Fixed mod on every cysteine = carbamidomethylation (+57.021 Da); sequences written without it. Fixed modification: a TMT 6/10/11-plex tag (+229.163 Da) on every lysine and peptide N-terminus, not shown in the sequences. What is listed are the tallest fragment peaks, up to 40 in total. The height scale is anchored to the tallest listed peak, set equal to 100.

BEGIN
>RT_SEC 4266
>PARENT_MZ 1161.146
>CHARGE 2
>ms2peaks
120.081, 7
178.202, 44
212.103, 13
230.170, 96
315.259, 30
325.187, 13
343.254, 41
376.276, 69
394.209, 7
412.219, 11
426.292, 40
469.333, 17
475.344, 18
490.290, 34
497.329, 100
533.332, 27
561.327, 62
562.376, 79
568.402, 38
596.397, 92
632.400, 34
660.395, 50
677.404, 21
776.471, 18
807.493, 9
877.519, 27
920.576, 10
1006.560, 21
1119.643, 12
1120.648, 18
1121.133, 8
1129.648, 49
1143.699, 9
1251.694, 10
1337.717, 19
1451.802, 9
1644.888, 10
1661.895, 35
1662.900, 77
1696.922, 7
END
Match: LM(ox)AVPNLSMLETVDSVK
Estimated confidence: confident, 99%
Modifications: oxidation on M2; Molecular formula: C96[13C]8H179N21[15N]2O31S2; Intensity explained: 77%; Backbone bonds with an ion: 13 of 16; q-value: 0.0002; Protein: Pyridoxal phosphate homeostasis protein (Plpbp, Q9Z2Y8); Taxon: Mus musculus; Measured neutral mass: 2320.277 Da; Stretches of unproven order: P5-L7, S8-M9
Peak labels: y1 (376.28); y2 (475.34); y3 (562.38); y4 (677.40); y5 (776.47); y6 (877.52); y7 (1006.56); y8 (1119.64); y10 (1337.72); y13 (1661.90); b1 (343.25); b2 (490.29); b3 (561.33); b4 (660.40); b13 (1644.89); b2-CH4SO (426.29); b3-CH4SO (497.33); b4-CH4SO (596.40); b6-CH4SO (807.49); b7-CH4SO (920.58); a1 (315.26); a3 (533.33); a4 (632.40); internal PN (212.10); internal PNL (325.19); internal PNLS (412.22); whole tag (230.17)

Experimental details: The material is from Mus musculus. The protease used was trypsin. Run on Orbitrap Fusion Lumos, fragmented with HCD.